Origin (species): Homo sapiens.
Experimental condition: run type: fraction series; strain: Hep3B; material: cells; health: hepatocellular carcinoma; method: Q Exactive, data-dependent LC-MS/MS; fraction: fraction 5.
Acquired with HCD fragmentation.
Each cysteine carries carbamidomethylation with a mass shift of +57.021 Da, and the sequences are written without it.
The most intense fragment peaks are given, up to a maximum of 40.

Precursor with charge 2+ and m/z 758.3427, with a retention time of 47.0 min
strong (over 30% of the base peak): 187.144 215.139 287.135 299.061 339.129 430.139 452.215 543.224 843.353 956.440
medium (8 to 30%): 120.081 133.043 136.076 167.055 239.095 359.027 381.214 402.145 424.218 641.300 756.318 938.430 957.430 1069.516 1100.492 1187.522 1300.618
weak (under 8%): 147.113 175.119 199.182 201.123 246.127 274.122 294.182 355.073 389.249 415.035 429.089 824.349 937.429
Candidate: QSACLLSDMESFK
Estimated probability: 99%
Theoretical neutral mass: 1514.6745 Da; Mass error: -2.4 ppm; Intensity explained: 53%; Bond coverage: 9 of 12; Organism: Homo sapiens; Order not shown by the fragments: Q1-A3, M9-E10
Peak labels: y7 (843.35), y8 (956.44), b4-17 (430.14), b3 (287.14), b5-17 (543.22), immonium C(cam) (133.04), y9 (1069.52), y6 (756.32), y3 (381.21), immonium F (120.08), y5 (641.30), y8-18 (938.43), internal-CL-28 (246.13), y1 (147.11), y2 (294.18), internal-CL (274.12), internal-LS (201.12)